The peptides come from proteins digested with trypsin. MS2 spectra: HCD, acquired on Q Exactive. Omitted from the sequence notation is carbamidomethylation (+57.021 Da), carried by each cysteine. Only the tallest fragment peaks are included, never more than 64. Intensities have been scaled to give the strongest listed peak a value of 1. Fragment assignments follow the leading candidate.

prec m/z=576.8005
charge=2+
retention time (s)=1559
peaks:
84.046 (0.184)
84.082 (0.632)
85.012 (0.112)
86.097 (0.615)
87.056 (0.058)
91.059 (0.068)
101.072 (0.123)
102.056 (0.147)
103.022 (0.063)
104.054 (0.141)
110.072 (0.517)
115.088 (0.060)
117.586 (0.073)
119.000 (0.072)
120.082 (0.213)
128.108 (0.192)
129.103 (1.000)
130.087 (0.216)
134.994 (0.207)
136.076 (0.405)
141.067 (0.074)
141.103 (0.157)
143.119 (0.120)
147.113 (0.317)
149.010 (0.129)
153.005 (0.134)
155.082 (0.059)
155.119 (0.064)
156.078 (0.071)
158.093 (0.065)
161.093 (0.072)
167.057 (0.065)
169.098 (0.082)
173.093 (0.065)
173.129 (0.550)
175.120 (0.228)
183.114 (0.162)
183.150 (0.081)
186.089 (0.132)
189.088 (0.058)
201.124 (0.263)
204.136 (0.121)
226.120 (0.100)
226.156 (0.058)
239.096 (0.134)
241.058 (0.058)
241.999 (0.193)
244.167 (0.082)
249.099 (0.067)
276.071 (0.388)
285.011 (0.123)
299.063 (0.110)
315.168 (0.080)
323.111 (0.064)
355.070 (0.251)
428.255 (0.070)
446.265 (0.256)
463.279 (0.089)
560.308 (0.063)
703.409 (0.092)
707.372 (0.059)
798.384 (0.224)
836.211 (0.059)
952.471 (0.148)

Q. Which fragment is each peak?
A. [(147.113, "y1 +K"), (446.265, "y4 +PTT"), (560.308, "y5 +N"), (707.372, "y6 +F"), (952.471, "y9 +SGT"), (201.124, "b2 +VT"), (129.103, "y1-H2O"), (130.087, "y1-NH3"), (428.255, "y4-H2O"), (183.114, "b2-H2O"), (173.129, "a2"), (84.082, "K-NH3 immonium"), (87.056, "N immonium"), (120.082, "F immonium")]

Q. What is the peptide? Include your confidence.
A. {"VTSGTFNPTTK": 0.99}